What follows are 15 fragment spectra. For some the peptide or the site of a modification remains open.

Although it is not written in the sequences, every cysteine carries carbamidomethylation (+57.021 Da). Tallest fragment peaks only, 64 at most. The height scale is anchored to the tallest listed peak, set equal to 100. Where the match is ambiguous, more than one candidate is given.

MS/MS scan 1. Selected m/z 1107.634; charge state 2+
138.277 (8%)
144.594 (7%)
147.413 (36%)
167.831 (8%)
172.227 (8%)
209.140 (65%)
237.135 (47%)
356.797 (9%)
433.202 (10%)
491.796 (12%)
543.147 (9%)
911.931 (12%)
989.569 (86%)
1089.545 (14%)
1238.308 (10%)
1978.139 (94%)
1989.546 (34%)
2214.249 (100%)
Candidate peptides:
1) HVPTLAVLRPGVVTVIENDGK (confidence 0.60)
Interpreted peaks:
433.202 → y(4)+
1978.139 → y(19)+
989.569 → y(19)++
237.135 → b(2)+
209.140 → a(2)+
2214.249 → precursor+

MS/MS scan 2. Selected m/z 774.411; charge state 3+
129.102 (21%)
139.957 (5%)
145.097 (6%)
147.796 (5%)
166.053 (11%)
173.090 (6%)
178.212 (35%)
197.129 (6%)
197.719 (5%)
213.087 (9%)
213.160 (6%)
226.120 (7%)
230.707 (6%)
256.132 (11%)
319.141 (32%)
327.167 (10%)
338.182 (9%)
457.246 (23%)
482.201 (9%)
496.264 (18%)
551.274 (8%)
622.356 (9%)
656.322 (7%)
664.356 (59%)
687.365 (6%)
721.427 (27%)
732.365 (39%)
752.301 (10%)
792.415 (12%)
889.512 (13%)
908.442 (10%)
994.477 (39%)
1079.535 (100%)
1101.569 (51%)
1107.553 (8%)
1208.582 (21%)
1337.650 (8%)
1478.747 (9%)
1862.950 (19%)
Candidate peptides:
1) VPTPLAAAPAPDLLSDQPAPHSR (confidence 0.90)
Interpreted peaks:
496.264 → y(4)+
664.356 → y(6)+
792.415 → y(7)+
994.477 → y(9)+
1107.553 → y(10)+
197.129 → b(2)+
721.427 → b(8)+
889.512 → b(10)+

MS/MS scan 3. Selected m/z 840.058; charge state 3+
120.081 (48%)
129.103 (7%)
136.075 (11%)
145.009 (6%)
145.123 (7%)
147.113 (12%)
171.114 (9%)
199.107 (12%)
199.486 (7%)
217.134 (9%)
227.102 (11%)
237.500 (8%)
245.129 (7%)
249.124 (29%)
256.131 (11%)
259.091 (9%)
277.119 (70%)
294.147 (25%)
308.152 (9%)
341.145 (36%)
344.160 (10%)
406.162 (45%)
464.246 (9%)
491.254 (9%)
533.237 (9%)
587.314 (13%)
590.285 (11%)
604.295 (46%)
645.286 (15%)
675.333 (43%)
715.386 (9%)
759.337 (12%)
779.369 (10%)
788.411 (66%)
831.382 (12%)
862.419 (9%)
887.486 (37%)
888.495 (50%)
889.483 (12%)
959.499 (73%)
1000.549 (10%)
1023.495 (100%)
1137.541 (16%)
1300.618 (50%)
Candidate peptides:
1) FEELFAPTYGPENPFQTQQM(ox)K (confidence 0.90)
Interpreted peaks:
147.113 → y(1)+
294.147 → y(2)+
779.369 → y(6)+
1023.495 → y(8)+
1137.541 → y(9)+
277.119 → b(2)+
406.162 → b(3)+
129.103 → y(1)-H2O+
533.237 → y(4)-NH3+
587.314 → y(5)-CH4SO+
959.499 → y(8)-CH4SO+
249.124 → a(2)+
341.145 → int PEN
645.286 → int PTYGPE
120.081 → F immonium
136.075 → Y immonium

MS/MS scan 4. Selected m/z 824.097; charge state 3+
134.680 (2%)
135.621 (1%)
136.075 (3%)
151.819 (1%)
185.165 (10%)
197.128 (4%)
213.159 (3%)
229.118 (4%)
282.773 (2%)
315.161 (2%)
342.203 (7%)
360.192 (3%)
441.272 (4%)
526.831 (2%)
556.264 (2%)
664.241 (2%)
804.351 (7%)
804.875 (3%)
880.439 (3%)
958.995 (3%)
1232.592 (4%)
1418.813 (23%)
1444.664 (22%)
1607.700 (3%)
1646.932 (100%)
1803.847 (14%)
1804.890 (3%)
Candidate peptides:
1) VLLDILPVYPDSHQYVWEQR (confidence 0.90)
Interpreted peaks:
880.439 → y(6)+
1232.592 → y(9)+
1444.664 → y(11)+
1607.700 → y(12)+
804.351 → y(12)++
1803.847 → y(14)+
213.159 → b(2)+
441.272 → b(4)+
185.165 → a(2)+
342.203 → int LLD
360.192 → int PVY
136.075 → Y immonium

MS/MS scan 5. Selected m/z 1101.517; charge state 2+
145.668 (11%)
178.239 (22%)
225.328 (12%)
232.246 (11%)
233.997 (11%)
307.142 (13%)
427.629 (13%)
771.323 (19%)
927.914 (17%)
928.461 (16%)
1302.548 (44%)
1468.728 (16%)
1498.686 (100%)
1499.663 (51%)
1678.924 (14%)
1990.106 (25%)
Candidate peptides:
1) IFSPGTTPVSDSLESTFECK (confidence 0.90)
Interpreted peaks:
307.142 → y(2)+
771.323 → y(6)+
1302.548 → y(11)+
1498.686 → y(13)+
927.914 → y(17)++

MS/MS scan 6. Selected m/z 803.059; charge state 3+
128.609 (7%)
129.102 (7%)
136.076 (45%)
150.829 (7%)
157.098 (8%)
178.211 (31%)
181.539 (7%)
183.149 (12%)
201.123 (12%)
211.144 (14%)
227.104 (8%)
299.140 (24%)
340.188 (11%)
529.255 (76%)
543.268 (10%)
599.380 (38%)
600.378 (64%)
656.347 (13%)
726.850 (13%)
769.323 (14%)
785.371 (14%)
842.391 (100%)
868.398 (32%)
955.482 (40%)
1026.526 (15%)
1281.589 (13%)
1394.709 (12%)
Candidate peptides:
1) HDALCTAVGASLGQALGGAQPPCR (confidence 0.90)
Interpreted peaks:
529.255 → y(4)+
785.371 → y(7)+
842.391 → y(8)+
955.482 → y(9)+
1026.526 → y(10)+
769.323 → b(7)+
868.398 → b(8)+
726.850 → b(15)++
1394.709 → y(14)-NH3+
129.102 → int VG-CO
157.098 → int VG
201.123 → int SL

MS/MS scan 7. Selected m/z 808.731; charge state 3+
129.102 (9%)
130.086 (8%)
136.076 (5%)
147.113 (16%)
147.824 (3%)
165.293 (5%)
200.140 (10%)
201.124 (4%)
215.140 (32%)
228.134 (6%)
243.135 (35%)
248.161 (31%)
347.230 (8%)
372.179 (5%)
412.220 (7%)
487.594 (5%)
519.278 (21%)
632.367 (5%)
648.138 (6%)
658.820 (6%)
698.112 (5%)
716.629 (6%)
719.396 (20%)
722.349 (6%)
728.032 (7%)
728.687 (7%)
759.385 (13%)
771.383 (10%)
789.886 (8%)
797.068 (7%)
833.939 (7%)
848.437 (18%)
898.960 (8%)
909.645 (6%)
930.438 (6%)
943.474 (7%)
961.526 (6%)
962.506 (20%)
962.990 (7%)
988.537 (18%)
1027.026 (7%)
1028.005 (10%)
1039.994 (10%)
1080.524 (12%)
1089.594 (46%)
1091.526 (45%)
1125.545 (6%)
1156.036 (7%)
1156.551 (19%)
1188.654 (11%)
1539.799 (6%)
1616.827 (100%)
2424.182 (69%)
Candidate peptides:
1) LEEEQEKREEYLESIGDVTK (confidence 0.99)
Interpreted peaks:
147.113 → y(1)+
248.161 → y(2)+
347.230 → y(3)+
519.278 → y(5)+
632.367 → y(6)+
719.396 → y(7)+
848.437 → y(8)+
961.526 → y(9)+
833.939 → y(14)++
1027.026 → y(17)++
1091.526 → y(18)++
243.135 → b(2)+
372.179 → b(3)+
129.102 → y(1)-H2O+
130.086 → y(1)-NH3+
1080.524 → b(18)-NH3++
215.140 → a(2)+
2424.182 → precursor+
136.076 → Y immonium

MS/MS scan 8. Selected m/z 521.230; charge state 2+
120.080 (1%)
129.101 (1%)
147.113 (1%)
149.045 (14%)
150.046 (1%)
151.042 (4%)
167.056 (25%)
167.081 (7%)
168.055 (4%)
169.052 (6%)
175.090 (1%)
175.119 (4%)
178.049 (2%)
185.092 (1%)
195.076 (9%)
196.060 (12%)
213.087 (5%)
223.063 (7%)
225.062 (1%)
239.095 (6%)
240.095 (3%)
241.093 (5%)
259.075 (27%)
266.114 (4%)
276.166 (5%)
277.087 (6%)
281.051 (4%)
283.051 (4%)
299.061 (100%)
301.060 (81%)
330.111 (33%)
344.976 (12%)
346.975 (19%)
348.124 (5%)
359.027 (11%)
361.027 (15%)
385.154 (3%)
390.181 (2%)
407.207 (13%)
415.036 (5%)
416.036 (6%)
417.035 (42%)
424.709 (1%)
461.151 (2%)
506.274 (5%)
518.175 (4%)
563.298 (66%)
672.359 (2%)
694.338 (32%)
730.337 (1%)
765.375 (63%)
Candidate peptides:
1) EM(ox)AMGVMTR (confidence 0.99)
Interpreted peaks:
175.119 → y(1)+
276.166 → y(2)+
407.207 → y(3)+
506.274 → y(4)+
563.298 → y(5)+
694.338 → y(6)+
765.375 → y(7)+
277.087 → b(2)+
348.124 → b(3)+
390.181 → y(3)-NH3+
213.087 → b(2)-CH4SO+
259.075 → b(2)-H2O+
330.111 → b(3)-H2O+
461.151 → b(4)-H2O+
518.175 → b(5)-H2O+

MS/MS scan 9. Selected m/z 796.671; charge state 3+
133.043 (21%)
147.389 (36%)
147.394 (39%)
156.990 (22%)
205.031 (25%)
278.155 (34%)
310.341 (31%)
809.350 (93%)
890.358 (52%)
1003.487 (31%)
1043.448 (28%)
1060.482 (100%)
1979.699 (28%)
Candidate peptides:
1) (pyro)-QVAENNHNLGIDCMGTGSNDMK (confidence 0.60)
Interpreted peaks:
278.155 → y(2)+
809.350 → y(8)+
890.358 → b(8)+
1060.482 → b(10)+
1043.448 → b(10)-NH3+
133.043 → C(cam) immonium

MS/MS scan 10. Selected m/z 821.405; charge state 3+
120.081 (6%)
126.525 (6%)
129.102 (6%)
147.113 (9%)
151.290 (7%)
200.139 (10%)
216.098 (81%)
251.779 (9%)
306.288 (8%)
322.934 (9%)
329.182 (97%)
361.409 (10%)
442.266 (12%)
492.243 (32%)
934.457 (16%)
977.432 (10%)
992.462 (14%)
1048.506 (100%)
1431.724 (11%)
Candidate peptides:
1) TNLILTAEDDTNINISNQGSNSK (confidence 0.90)
Interpreted peaks:
147.113 → y(1)+
492.243 → y(5)+
934.457 → y(9)+
1048.506 → y(10)+
216.098 → b(2)+
329.182 → b(3)+
442.266 → b(4)+
129.102 → y(1)-H2O+

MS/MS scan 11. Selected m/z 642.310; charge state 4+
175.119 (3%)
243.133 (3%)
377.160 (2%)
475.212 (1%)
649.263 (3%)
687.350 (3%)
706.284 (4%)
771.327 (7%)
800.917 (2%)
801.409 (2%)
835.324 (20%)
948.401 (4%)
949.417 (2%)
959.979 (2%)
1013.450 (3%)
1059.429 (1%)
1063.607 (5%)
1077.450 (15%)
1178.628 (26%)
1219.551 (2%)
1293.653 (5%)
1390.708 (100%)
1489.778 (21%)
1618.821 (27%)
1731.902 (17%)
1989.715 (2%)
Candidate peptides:
1) ERDTM(ox)GELEVPDDRLYGAQTVR (confidence 0.90)
Interpreted peaks:
175.119 → y(1)+
1063.607 → y(9)+
1178.628 → y(10)+
1293.653 → y(11)+
1390.708 → y(12)+
1489.778 → y(13)+
1618.821 → y(14)+
1731.902 → y(15)+
649.263 → b(5)+
706.284 → b(6)+
835.324 → b(7)+
948.401 → b(8)+
1077.450 → b(9)+
687.350 → y(12)-NH3++
771.327 → b(7)-CH4SO+
1013.450 → b(9)-CH4SO+
243.133 → int EL

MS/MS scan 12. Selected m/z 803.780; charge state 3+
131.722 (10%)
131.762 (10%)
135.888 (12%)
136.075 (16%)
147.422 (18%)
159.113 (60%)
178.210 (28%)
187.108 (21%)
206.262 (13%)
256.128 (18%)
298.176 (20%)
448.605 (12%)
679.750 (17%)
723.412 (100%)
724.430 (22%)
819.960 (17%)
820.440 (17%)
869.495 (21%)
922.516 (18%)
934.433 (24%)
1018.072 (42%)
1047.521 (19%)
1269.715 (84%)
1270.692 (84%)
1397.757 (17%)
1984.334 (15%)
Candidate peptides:
1) SVSTPSIVAAVQPHLAQPPPSVAR (confidence 0.90)
Interpreted peaks:
723.412 → y(7)+
922.516 → y(9)+
1269.715 → y(12)+
1397.757 → y(13)+
819.960 → y(16)++
869.495 → y(17)++
1018.072 → y(20)++
187.108 → b(2)+
256.128 → b(3)-H2O+
159.113 → a(2)+
298.176 → int PSI

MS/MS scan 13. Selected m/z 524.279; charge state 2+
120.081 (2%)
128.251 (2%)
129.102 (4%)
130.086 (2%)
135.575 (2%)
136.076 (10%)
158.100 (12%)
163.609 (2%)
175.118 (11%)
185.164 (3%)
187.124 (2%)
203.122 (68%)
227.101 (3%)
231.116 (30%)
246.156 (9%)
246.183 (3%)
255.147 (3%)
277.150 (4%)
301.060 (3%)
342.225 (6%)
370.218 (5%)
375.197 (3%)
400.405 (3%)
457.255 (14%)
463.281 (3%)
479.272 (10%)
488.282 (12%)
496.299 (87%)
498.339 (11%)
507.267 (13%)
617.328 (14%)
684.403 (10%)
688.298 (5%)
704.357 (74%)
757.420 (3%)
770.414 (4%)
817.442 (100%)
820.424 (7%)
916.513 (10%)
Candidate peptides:
1) MVISEIEAR (confidence 0.99)
Interpreted peaks:
175.118 → y(1)+
246.156 → y(2)+
375.197 → y(3)+
488.282 → y(4)+
617.328 → y(5)+
704.357 → y(6)+
817.442 → y(7)+
916.513 → y(8)+
231.116 → b(2)+
203.122 → a(2)+

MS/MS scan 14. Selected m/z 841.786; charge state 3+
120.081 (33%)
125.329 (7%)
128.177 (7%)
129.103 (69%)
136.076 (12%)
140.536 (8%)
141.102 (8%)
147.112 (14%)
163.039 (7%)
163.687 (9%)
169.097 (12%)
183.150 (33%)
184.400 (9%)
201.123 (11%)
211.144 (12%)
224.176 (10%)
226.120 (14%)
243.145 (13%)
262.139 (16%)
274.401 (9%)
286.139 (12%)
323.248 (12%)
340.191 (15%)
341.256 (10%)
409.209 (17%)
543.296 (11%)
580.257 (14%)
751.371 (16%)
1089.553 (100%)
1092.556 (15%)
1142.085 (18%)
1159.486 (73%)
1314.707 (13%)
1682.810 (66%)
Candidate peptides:
1) KIVFYEADLLNKPQINDIFDK (confidence 0.90)
Interpreted peaks:
147.112 → y(1)+
262.139 → y(2)+
409.209 → y(3)+
751.371 → y(6)+
1089.553 → y(9)+
341.256 → b(3)+
129.103 → y(1)-H2O+
224.176 → b(2)-H2O+
323.248 → b(3)-H2O+
120.081 → F immonium
136.076 → Y immonium

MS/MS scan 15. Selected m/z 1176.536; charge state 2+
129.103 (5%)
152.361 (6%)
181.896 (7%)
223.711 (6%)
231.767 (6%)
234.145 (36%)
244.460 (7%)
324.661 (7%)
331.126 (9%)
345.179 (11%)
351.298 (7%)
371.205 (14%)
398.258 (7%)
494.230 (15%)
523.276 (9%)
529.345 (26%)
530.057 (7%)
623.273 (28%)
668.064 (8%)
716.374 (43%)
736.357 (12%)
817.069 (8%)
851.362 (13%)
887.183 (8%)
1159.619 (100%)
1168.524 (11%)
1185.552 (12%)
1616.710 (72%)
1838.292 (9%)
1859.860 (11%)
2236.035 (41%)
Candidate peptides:
1) DVRPFTPQDETSQDIEMESK (confidence 0.90)
Interpreted peaks:
234.145 → y(2)+
494.230 → y(4)+
623.273 → y(5)+
736.357 → y(6)+
371.205 → b(3)+
716.374 → b(6)+
1185.552 → b(10)+
1616.710 → b(14)+
129.103 → y(1)-H2O+
345.179 → y(3)-H2O+
1168.524 → b(10)-NH3+
331.126 → int SQD

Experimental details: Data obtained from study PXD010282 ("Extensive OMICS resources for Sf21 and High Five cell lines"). The study covers Spodoptera frugiperda and Trichoplusia ni. The protease used was trypsin. Fragment peaks have been charge-reduced to 1+ wherever their charge could be determined.